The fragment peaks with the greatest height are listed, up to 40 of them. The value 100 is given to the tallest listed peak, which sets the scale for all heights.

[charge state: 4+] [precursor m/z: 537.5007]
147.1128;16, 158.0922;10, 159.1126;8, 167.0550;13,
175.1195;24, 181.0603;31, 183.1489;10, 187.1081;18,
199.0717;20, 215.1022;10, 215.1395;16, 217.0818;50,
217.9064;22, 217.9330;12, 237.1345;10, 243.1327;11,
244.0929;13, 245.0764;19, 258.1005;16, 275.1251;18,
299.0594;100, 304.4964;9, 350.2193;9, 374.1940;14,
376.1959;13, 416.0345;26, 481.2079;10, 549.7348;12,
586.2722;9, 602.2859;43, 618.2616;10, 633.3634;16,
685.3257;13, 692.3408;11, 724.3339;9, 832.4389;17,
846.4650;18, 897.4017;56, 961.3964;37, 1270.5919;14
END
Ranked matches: {"DEQDVLLVHHPDM[Oxidation]PENSR": "90%"}
PTMs: oxidation on M13 | Error: -0.6 ppm | Explained intensity: 45% | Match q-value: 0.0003 | Protein match: GTPase Era, mitochondrial (ERAL1, O75616) | Organism: Homo sapiens | Precursor neutral mass: 2145.974 Da
Peak labels: y8-CH4SO 897.40, a2 217.08, y5 602.29, y8 961.40, y1 175.12, b2 245.08, y11-CH4SO 1270.59, int. VHH 374.19, y3 376.20, y6-CH4SO 685.33, y9²⁺ 549.73, y12-CH4SO²⁺ 692.34, y1-NH3 158.09, y8²⁺ 481.21, y10²⁺ 618.26, y12²⁺ 724.33, int. LVH 350.22

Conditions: The material is from Homo sapiens. Conditions of this sample: material: cells; extract: streptavidin pull-down of biotinylated proteins. Digestion was done with trypsin. Acquired on Q Exactive HF. Where isotope peaks gave a fragment's charge, it was converted to its singly charged m/z.